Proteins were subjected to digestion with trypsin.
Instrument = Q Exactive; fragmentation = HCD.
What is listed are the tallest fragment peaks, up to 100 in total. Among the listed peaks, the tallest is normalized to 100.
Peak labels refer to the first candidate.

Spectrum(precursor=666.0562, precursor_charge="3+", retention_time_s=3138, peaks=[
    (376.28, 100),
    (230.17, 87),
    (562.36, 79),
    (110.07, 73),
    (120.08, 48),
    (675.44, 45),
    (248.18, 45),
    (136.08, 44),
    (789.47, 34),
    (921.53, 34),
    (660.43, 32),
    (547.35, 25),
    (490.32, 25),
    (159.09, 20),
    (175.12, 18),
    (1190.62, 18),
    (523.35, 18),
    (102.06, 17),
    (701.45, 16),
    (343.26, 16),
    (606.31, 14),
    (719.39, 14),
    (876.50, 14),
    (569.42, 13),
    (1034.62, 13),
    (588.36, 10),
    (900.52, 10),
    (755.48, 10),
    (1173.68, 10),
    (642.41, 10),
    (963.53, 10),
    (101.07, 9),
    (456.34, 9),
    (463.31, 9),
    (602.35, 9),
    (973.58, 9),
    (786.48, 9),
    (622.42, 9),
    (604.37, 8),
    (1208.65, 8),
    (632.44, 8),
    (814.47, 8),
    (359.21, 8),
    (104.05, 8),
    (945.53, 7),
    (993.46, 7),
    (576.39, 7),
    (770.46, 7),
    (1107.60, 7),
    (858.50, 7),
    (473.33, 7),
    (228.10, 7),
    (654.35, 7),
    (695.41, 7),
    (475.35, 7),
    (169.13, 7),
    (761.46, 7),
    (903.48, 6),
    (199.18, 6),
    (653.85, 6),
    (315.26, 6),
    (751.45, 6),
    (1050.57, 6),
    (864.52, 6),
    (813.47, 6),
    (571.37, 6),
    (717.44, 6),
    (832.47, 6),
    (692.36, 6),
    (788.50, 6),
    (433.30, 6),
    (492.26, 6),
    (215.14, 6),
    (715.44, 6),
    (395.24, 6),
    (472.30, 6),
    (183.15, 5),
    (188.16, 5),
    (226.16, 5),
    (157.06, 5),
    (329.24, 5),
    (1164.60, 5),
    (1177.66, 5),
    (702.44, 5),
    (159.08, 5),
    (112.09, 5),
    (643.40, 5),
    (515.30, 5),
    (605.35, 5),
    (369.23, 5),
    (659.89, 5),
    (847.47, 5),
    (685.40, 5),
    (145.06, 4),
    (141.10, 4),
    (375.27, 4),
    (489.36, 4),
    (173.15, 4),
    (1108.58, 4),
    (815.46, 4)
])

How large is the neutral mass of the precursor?
It is 1995.147 Da, since (m/z − 1.00728) × 3 gives that value.

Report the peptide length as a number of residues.
14 amino acid residues.

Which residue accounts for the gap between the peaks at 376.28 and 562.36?
For a gap of 186.08, the match is tryptophan (W), with residue mass 186.08.

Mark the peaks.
{"376.28": "y1", "562.36": "y2", "675.44": "y3", "343.26": "b1", "490.32": "b2", "547.35": "b3", "660.43": "b4", "789.47": "b5", "876.50": "b6", "963.53": "b7", "1050.57": "b8", "1107.60": "b9", "1208.65": "b10", "858.50": "b6-H2O", "945.53": "b7-H2O", "1190.62": "b10-H2O", "315.26": "a1", "632.44": "a4", "102.06": "Imm-E", "120.08": "Imm-F", "159.09": "Imm-W", "230.17": "whole tag"}

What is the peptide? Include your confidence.
(tmt)-LFGIESSSGTILWK(tmt) [firm]

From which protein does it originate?
ER membrane protein complex subunit 1 (EMC1, Q8N766), residues 545 to 558.